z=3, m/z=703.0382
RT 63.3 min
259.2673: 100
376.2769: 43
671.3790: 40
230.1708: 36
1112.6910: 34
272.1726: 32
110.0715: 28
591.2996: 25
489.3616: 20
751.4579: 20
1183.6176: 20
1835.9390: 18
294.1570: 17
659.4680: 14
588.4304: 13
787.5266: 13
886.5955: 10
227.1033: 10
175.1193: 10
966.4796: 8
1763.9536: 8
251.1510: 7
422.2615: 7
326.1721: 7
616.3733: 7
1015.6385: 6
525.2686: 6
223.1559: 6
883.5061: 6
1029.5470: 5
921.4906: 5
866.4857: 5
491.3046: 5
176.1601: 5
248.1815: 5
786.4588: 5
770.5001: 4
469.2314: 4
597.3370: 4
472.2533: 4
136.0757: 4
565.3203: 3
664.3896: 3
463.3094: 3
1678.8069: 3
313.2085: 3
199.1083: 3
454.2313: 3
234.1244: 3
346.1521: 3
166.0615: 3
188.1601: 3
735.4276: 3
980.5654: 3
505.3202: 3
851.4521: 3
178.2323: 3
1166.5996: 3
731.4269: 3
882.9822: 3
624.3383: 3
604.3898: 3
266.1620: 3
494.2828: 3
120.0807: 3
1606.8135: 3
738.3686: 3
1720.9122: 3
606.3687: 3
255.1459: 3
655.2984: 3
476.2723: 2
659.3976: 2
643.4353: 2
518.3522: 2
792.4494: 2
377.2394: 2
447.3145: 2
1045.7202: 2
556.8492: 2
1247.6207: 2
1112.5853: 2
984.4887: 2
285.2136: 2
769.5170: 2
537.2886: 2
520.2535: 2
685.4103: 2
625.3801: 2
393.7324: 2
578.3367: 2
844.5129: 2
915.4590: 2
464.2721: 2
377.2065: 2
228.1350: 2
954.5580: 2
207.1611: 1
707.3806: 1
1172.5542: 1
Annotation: 175.12 y1, 272.17 y2, 377.24 b1, 464.27 b2, 565.32 b3, 664.39 b4, 735.43 b5, 792.45 b6, 921.49 b7, 1720.91 b15, 1835.94 b16, 255.15 y2-NH3, 120.08 imm(F), 230.17 intact tag
Top candidate: [TMT6plex]-FSTVAGELGSADTVRDPR
Match confidence: 90%
Mass error: +0.9 ppm; Matched intensity: 16%; Bonds covered: 10 of 17; From protein: Vegetative catalase (katA, P26901); Precursor neutral mass: 2106.093 Da; Residues the ladder does not order: L8-R15
Another precursor seems to contribute: [TMT6plex]-M[Oxidation]YDFLDK[TMT6plex], 2+, precursor 703.37. Ions: 376.28 y1, 491.30 y2, 604.39 y3, 655.30 b3, 751.46 y4, 866.49 y5, 1029.55 y6

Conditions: Source species: Bacillus subtilis PY79. Sample details: strain: PY79; material: mature spores; extract: high pH reversed-phase peptide fraction; fraction: 3. The peptides come from proteins digested with trypsin. Note that the instrument was Orbitrap Fusion.